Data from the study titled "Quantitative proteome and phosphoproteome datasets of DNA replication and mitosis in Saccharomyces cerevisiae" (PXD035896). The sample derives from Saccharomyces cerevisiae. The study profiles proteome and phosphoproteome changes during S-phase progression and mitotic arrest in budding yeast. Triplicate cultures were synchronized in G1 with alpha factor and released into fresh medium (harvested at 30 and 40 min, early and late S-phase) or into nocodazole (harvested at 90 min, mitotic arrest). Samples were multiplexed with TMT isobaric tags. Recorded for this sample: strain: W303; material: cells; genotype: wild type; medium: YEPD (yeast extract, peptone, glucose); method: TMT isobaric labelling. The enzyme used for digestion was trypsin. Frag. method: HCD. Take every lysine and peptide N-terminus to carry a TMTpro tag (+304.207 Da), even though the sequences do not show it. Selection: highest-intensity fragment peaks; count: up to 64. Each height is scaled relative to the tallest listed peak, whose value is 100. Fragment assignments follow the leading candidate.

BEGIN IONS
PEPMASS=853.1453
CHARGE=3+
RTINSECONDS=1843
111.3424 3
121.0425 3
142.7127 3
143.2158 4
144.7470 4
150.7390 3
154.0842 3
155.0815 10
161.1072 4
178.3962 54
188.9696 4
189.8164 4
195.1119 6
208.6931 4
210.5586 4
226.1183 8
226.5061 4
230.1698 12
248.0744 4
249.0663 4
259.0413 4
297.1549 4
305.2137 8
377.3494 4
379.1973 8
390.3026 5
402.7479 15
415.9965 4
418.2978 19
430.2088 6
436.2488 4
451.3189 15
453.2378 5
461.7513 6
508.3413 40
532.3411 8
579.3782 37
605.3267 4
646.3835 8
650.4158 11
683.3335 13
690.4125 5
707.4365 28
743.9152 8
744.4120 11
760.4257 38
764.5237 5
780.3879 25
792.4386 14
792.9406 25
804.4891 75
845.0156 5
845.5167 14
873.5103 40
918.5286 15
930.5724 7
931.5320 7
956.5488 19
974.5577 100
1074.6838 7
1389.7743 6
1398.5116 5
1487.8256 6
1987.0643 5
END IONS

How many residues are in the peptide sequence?
A total of 20 residues.

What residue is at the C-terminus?
The residue is lysine (K).

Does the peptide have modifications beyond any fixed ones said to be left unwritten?
The answer is no.

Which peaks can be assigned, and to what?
[(451.32, "y1"), (508.34, "y2"), (579.38, "y3"), (650.42, "y4"), (707.44, "y5"), (804.49, "y6"), (402.75, "y6^2"), (918.53, "y7"), (1389.77, "y12"), (743.92, "y13^2"), (792.44, "y14^2"), (418.30, "b1"), (532.34, "b2"), (646.38, "b3"), (760.43, "b4"), (873.51, "b5"), (974.56, "b6"), (690.41, "y5-NH3"), (956.55, "b6-H2O"), (390.30, "a1"), (845.52, "a5"), (155.08, "internal-PG"), (195.11, "internal-PP"), (226.12, "internal-PGA"), (297.15, "internal-PGAA"), (379.20, "internal-PPPS"), (305.21, "cleaved tag"), (744.41, "y13^2 isotope"), (792.94, "y14^2 isotope")]

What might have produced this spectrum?
INNNITPPPSSSLNPGAAGK (prob. 99%)

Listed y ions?
y1, y2, y3, y4, y5, y6, y7, y12, y13 and y14.

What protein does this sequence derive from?
Transcriptional regulatory protein GAT1 (GAT1, P43574), residues 364 to 383.

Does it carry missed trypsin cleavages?
None.

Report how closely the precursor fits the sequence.
The error is -0.6 ppm, given a calculated m/z of 853.1458.